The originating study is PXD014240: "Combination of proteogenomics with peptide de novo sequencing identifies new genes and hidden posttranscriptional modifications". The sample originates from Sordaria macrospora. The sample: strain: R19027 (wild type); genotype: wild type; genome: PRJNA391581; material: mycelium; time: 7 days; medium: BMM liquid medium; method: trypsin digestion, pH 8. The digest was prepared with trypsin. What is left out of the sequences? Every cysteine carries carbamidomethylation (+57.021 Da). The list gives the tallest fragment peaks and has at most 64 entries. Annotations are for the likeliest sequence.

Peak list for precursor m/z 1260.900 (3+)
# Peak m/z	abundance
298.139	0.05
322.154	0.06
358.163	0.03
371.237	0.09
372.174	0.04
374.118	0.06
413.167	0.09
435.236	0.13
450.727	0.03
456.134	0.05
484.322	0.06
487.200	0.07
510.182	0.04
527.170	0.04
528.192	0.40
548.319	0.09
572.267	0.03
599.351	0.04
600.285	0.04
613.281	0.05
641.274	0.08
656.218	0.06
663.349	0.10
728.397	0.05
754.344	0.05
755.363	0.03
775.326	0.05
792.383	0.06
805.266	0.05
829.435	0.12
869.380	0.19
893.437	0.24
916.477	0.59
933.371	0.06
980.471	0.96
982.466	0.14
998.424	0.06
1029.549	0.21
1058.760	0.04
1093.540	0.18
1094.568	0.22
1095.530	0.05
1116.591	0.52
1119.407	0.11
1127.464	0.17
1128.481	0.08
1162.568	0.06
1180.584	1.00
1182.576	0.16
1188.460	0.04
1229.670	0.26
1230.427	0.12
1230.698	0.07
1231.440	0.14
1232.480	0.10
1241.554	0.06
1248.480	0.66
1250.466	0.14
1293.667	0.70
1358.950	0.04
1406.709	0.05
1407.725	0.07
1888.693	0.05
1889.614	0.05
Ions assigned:
y2 322.15
y3 435.24
y4 548.32
y5 663.35
y6 792.38
y7 893.44
y8 980.47
y9 1093.54
y10 1180.58
y11 1293.67
b8 805.27
b9 933.37
b11 1119.41
b12 1248.48
y3-64 371.24
y4-64 484.32
y5-64 599.35
y7-64 829.44
y8-64 916.48
y9-64 1029.55
y10-64 1116.59
y10-18 1162.57
y11-64 1229.67
b5-18 456.13
b6-18 527.17
b7-18 656.22
b12-17 1231.44
int. AEP 298.14
int. EEI 372.17
int. DEE 374.12
int. DAEP 413.17
int. LDEE 487.20
int. PEADD 528.19
int. PEADDI 641.27
Sequences that fit:
#1 EGDGDAEMKDAEPEADDILDEEILSLSTEDILM(+15.99)R [high, 90%]
Mods: oxidation on M33
Theoretical neutral mass: 3779.6765 Da
Bonds covered: 14 of 33
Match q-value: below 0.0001
Observed mass: 3779.678 Da
Residues whose order the peaks leave open: E1-M8, D10-A11, P13-I23, M33-R34